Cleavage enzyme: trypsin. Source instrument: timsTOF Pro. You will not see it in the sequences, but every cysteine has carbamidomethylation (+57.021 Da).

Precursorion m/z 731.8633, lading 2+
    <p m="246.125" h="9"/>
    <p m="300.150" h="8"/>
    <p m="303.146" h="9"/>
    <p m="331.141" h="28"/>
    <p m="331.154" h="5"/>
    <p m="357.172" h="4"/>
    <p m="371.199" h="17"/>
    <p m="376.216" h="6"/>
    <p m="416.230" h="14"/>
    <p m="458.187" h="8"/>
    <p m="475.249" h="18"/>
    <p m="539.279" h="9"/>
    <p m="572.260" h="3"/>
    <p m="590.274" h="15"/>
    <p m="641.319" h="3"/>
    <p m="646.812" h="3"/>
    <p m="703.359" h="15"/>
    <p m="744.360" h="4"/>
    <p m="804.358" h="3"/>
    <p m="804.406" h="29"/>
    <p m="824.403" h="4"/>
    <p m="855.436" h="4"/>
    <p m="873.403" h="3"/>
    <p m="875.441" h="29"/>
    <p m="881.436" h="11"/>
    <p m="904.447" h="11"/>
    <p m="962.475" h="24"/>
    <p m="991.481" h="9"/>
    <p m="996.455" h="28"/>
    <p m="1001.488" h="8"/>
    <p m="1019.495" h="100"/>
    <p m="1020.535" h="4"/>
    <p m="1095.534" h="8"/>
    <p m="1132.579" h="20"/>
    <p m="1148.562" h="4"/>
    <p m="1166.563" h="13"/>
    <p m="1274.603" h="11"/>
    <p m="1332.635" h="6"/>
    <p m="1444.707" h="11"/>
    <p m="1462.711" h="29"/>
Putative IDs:
* LGCIGSATLDGGDVK (0.99)
Modifications: only the fixed ones; Chemical formula: C60H103N17O23S; Monoisotopic mass: 1461.7133 Da; Backbone bonds with an ion: 9 of 14; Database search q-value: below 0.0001
Peak annotations: y11+ 1019.495, y8+ 804.406, y9+ 875.441, precursor+ 1462.711, b3+ 331.141, y10+ 962.475, y12+ 1132.579, y5+ 475.249, y6+ 590.274, y7+ 703.359, y13-H2O+ 1274.603, a3+ 303.146, y11-H2O+ 1001.488, b9-H2O+ 855.436, y6-H2O+ 572.260, y13++ 646.812